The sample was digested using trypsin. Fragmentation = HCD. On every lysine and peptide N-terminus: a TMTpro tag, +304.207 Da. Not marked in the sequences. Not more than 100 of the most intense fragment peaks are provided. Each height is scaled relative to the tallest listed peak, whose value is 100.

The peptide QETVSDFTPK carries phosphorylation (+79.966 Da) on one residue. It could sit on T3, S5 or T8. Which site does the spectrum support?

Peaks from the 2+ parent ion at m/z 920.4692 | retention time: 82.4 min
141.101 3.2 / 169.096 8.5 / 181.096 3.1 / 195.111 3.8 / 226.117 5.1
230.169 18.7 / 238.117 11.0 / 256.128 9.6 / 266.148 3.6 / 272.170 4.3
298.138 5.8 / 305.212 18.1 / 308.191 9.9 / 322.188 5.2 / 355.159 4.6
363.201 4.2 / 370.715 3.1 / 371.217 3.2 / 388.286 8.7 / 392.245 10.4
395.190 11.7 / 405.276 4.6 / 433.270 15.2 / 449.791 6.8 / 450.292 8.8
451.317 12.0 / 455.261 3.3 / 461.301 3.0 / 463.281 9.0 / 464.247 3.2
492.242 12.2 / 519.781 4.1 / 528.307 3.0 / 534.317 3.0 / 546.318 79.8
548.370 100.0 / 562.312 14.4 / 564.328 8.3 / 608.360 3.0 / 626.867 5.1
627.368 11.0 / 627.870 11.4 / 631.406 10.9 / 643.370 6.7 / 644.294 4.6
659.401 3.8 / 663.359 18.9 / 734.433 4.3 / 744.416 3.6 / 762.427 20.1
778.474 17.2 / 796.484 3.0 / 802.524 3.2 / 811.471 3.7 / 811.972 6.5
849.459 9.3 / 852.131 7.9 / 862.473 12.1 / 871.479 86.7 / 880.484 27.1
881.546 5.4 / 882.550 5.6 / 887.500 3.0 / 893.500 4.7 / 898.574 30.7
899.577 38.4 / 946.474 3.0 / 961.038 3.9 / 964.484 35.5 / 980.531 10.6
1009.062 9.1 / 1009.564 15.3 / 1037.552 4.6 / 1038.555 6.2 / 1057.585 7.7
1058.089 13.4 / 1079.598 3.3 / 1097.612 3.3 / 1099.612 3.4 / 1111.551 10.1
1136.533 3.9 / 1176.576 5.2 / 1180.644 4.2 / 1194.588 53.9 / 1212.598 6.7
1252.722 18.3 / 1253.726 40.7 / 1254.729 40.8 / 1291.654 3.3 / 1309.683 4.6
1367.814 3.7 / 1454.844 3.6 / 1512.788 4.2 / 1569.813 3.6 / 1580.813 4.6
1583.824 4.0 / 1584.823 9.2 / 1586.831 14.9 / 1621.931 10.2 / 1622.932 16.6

Site: T8. Peptide: QETVSDFT[Phospho]PK. Ion evidence (b5 at 849.459, b6 at 964.484 and b7 at 1111.551) fits T8, not S5. The evidence from b3 at 663.359, b4 at 762.427 and b6 at 964.484 fits T8 and not T3.

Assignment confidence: secure
Fragment assignments:
451.317  y1
548.370  y2
433.270  b1
562.312  b2
663.359  b3
762.427  b4
849.459  b5
964.484  b6
1111.551  b7
631.406  y3-H3PO4
778.474  y4-H3PO4
893.500  y5-H3PO4
980.531  y6-H3PO4
1079.598  y7-H3PO4
1180.644  y8-H3PO4
1309.683  y9-H3PO4
744.416  b4-H2O
946.474  b6-H2O
1194.588  b8-H3PO4
405.276  a1
534.317  a2
734.433  a4
871.479  precursor-H3PO4++
305.212  intact tag